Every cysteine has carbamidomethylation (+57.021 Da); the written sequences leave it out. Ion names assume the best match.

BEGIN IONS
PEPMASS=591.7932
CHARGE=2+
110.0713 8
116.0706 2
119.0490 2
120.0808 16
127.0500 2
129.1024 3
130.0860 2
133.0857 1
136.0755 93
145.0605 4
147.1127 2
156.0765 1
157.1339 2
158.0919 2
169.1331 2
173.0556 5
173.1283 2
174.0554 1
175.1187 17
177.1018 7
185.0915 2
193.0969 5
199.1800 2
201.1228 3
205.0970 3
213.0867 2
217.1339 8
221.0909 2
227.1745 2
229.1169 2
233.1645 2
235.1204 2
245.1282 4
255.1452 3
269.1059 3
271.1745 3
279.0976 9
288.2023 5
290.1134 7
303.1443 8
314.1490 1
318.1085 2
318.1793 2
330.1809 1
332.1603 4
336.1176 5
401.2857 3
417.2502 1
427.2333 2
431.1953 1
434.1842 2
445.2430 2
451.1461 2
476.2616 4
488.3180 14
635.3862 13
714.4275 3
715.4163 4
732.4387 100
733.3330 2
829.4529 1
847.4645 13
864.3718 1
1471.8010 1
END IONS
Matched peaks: y1 (175.1187); y2 (288.2023); y3 (401.2857); y4 (488.3180); y5 (635.3862); y6 (732.4387); y7 (847.4645); b2 (173.0556); b3 (336.1176); b4 (451.1461); y1-NH3 (158.0919); y2-NH3 (271.1745); y6-H2O (714.4275); y6-NH3 (715.4163); y7-H2O (829.4529); b3-H2O (318.1085); a2 (145.0605); int. SL-CO (173.1283); int. DP-CO (185.0915); int. GY-CO (193.0969); int. LL-CO (199.1800); int. SL (201.1228); int. DP (213.0867); int. PF-CO (217.1339); int. GY (221.0909); int. LL (227.1745); int. PF (245.1282); int. YD (279.0976); int. PFS-H2O (314.1490); int. PFS (332.1603); int. PFSL (445.2430); Imm-F (120.0808); Imm-Y (136.0755)
Candidates:
1. DGYDPFSLLR (confidence 99%)
Mods: none
Formula: C54H79N13O17
Calculated monoisotopic mass: 1181.5717 Da
Share of listed intensity explained: 81%

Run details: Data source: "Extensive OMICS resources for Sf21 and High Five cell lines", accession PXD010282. The study covers Spodoptera frugiperda and Trichoplusia ni. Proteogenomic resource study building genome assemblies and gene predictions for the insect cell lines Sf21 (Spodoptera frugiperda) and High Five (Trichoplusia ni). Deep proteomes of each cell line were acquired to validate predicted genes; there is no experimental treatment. The sample: strain: Sf21; material: cells; extract: tryptic peptides, high pH reversed-phase prefractionated; method: MaxQuant Andromeda peak list, HCD FTMS. Protease for the digest: trypsin. Fragments with a clear isotope pattern were recalculated as singly charged ions.